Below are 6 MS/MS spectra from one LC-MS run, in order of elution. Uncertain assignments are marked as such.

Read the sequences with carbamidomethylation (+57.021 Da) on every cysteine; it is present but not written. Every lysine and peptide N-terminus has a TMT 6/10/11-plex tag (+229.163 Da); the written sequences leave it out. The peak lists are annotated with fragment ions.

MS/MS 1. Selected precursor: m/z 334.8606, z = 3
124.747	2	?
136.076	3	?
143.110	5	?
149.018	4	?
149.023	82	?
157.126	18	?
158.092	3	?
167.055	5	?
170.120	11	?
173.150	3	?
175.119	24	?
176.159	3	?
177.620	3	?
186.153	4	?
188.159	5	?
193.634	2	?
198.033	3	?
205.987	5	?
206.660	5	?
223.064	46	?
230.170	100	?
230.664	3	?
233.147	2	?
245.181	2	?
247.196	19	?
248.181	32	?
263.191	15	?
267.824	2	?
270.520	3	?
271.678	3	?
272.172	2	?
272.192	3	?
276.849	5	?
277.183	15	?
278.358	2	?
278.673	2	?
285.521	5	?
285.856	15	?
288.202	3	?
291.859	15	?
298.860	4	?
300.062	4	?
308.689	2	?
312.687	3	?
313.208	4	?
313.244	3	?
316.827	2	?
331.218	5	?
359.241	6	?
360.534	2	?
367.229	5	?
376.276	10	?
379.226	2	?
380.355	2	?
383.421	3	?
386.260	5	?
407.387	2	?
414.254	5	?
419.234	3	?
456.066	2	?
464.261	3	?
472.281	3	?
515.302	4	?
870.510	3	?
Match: no confident match

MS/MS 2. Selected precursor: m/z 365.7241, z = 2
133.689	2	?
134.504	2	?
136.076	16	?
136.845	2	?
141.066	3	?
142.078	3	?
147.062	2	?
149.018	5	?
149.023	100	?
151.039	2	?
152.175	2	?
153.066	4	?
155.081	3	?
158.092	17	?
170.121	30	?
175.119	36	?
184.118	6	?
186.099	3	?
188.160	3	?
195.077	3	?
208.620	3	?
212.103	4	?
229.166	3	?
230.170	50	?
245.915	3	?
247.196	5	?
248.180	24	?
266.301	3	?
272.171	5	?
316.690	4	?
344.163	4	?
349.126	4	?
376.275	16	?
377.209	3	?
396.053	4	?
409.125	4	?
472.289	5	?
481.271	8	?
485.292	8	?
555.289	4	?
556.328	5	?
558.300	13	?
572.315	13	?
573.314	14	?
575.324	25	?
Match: no peptide assigned

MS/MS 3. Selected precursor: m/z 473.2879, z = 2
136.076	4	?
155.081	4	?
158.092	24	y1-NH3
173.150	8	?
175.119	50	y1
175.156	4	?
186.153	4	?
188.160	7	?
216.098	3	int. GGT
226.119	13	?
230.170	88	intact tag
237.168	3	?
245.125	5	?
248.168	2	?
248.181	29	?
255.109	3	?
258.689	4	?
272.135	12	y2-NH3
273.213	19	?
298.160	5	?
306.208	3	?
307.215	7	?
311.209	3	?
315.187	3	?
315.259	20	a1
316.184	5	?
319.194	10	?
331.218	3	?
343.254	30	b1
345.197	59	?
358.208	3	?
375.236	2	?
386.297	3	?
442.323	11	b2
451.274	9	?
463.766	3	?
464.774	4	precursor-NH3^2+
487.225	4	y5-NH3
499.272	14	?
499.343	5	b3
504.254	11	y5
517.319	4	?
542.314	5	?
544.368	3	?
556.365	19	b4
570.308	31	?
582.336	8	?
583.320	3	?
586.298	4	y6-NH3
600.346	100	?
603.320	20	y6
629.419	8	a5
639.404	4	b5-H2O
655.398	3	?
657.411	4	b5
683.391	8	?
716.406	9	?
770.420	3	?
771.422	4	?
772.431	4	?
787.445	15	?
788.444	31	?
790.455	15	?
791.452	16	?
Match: LVGGTNR
Confidence: 85%
Close rivals: none
Explained intensity: 39%
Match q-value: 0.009
Species: Homo sapiens

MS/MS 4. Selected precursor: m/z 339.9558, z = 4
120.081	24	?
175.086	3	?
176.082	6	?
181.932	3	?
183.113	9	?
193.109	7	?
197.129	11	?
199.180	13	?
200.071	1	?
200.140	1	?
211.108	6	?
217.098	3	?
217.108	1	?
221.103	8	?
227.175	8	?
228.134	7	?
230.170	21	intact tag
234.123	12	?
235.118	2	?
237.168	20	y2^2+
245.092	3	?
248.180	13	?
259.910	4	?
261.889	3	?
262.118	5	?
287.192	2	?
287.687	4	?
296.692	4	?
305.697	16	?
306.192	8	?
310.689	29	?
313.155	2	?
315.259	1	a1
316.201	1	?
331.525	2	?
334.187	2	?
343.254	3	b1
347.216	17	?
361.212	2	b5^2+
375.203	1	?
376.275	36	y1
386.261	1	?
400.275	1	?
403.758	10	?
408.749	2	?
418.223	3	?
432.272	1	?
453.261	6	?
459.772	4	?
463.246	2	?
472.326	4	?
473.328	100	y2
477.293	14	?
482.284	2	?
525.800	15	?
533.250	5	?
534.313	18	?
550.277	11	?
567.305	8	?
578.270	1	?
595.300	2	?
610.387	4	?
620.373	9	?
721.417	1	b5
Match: LHSPGYPK
Confidence: 60%
Close rivals: none

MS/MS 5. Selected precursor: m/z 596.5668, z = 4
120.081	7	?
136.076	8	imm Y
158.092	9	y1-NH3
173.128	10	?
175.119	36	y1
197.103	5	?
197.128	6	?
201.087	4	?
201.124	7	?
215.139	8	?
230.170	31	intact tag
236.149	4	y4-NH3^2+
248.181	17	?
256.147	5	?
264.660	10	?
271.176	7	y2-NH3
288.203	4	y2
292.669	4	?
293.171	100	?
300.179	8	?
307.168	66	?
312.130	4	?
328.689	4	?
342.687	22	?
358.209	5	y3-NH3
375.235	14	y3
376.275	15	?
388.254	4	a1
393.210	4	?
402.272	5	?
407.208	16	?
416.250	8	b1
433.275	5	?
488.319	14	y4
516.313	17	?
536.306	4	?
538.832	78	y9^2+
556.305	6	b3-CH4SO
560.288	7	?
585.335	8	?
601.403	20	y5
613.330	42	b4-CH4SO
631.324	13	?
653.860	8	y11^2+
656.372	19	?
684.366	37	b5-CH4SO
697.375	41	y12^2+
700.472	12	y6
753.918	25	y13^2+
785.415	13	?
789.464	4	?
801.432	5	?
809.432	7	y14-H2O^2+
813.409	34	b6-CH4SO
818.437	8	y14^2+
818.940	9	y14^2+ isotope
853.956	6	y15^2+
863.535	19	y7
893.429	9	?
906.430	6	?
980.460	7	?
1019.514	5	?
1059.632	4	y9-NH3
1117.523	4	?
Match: WM[+15.9949]GGAELSDDGRYVLLSIR
Confidence: 90%
Close rivals: none
Explained intensity: 53%
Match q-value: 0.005
Species: Homo sapiens

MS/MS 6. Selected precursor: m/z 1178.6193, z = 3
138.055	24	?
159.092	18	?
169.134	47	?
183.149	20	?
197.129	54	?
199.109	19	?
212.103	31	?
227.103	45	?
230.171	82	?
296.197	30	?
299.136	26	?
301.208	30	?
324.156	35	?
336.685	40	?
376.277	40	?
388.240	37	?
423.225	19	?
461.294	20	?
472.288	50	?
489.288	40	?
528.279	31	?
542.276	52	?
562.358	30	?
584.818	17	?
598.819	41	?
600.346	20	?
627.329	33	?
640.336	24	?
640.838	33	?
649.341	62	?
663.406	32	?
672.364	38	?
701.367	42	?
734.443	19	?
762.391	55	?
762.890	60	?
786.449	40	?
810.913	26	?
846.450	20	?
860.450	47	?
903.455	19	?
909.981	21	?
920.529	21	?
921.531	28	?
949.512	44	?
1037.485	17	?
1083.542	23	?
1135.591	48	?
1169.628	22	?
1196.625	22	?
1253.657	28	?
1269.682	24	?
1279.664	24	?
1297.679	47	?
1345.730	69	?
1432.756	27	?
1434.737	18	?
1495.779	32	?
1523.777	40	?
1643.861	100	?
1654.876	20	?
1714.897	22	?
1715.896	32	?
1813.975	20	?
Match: not identified

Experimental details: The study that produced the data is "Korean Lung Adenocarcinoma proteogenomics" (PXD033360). The biological material was derived from Homo sapiens. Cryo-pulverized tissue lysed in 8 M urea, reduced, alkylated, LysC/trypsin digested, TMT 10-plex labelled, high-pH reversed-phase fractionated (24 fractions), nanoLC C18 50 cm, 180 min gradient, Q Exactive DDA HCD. Conditions of this sample: material: lung tissue; clinical group: never-smoker lung adenocarcinoma without EGFR or ALK alteration; extract: tryptic peptides, high-pH reversed-phase fraction, global proteome; fraction: 5. Peptides were generated by digestion with trypsin. The fragmentation method was HCD, and the measurements were made on Q Exactive.